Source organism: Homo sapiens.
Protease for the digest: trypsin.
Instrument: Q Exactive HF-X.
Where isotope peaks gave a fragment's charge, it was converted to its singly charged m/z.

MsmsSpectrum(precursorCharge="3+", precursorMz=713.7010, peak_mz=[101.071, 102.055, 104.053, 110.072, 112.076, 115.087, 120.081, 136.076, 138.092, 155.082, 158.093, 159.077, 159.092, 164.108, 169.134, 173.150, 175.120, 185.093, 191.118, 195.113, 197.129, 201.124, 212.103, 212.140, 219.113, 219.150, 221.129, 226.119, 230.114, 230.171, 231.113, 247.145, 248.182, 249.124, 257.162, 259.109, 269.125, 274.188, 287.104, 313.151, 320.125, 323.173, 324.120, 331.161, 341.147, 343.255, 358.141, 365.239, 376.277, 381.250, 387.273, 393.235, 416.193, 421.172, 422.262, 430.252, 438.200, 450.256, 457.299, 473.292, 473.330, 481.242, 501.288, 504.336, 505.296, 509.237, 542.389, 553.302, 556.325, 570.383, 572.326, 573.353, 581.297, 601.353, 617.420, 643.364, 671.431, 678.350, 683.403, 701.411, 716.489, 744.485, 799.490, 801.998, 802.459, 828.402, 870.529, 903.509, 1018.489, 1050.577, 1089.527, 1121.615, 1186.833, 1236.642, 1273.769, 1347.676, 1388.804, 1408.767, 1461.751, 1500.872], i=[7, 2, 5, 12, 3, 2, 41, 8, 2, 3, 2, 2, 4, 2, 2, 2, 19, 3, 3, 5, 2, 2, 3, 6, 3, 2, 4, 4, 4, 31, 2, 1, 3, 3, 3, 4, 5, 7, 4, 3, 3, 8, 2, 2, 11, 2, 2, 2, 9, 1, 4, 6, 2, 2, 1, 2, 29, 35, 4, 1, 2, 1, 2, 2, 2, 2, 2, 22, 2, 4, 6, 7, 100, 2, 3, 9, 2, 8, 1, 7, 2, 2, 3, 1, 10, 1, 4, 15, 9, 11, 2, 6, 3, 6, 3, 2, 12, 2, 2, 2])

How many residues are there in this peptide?
Residues: 16.

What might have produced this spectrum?
(+229.16)-YGMPPQDAFTTQWLVR
How sure: secure

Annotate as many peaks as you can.
b3 at 581.297, immonium F at 120.081, b2 at 450.256, intact tag at 230.171, int PPQD at 438.200, a3 at 553.302, y1 at 175.120, y7 at 903.509, int PQD at 341.147, y8 at 1050.577, y6 at 802.459, b7 at 1018.489, b4 at 678.350, immonium Y at 136.076, int PPQ at 323.173, y4 at 573.353, y5 at 701.411, y2 at 274.188, immonium Q at 101.071, y9 at 1121.615, y10 at 1236.642, b1 at 393.235, immonium M at 104.053, int PP at 195.113, immonium W at 159.092, int PQ at 226.119, int TQ at 230.114, y3 at 387.273, int FT-CO at 221.129, int AF-CO at 191.118, int TQ-H2O at 212.103, y2-NH3 at 257.162, int AF at 219.113, int FT at 249.124, int TTQ-H2O at 313.151, int PPQDA at 509.237, y1-NH3 at 158.093, a1 at 365.239, int TQW at 416.193, y12 at 1461.751, int FT-H2O at 231.113, b8 at 1089.527, int TTQ at 331.161, y11-NH3 at 1347.676, y4-NH3 at 556.325, a2 at 422.262

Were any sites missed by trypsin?
No.

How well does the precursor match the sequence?
The error is -0.5 ppm relative to the theoretical m/z of 713.7013.

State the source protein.
Chromodomain-helicase-DNA-binding protein 4 (CHD4, Q14839), residues 1431 to 1446.

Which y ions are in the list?
y1, y2, y3, y4, y5, y6, y7, y8, y9, y10 and y12.